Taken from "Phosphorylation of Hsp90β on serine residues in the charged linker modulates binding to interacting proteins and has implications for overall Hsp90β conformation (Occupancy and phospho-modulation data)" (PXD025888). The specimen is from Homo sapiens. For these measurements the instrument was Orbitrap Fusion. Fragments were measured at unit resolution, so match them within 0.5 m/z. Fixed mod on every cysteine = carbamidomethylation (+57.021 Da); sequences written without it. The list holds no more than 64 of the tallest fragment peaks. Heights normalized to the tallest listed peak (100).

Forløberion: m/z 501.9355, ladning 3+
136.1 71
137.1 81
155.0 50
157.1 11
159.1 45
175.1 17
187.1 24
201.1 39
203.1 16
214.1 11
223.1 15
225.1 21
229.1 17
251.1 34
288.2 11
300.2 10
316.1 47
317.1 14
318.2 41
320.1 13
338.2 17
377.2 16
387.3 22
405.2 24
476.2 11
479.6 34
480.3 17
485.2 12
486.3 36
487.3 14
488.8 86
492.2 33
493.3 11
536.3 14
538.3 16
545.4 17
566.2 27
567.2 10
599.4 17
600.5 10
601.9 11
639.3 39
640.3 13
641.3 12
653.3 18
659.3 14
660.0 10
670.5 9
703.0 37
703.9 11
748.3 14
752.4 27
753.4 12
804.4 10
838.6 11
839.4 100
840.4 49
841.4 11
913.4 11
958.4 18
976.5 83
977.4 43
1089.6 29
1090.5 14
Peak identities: {"y1 +K[Label:13C(6)15N(2)]": 155.0, "y2 +Y": 318.2, "y3 +S": 405.2, "y3++": 203.1, "y4 +S": 492.2, "y5 +F": 639.3, "y7 +SI": 839.4, "y8 +H": 976.5, "y8++": 488.8, "y9 +L": 1089.6, "y9++": 545.4, "y10++ +I": 601.9, "y11++ +D": 659.3, "y12++ +S": 703.0, "b2 +VS": 187.1, "y1-H2O": 137.1, "y2-H2O": 300.2, "y8-H2O": 958.4, "y9-H2O++": 536.3, "a2": 159.1, "y6++ or b7++": 377.2, "y3-H2O or a4": 387.3, "y6 or b7": 752.4, "imm Y": 136.1, "y4 iso1": 493.3, "y5 iso1": 640.3, "y7 iso1": 840.4, "y8 iso1": 977.4, "y9 iso1": 1090.5}
Suggested sequence: VSDILHSIFSSYK[Label:13C(6)15N(2)]
Conf.: secure
Alternative assignments: none
Modifications: a heavy SILAC label on K13; Error: -0.9 ppm; Bonds covered: 11 of 12; Source protein: Importin-5 (IPO5, O00410)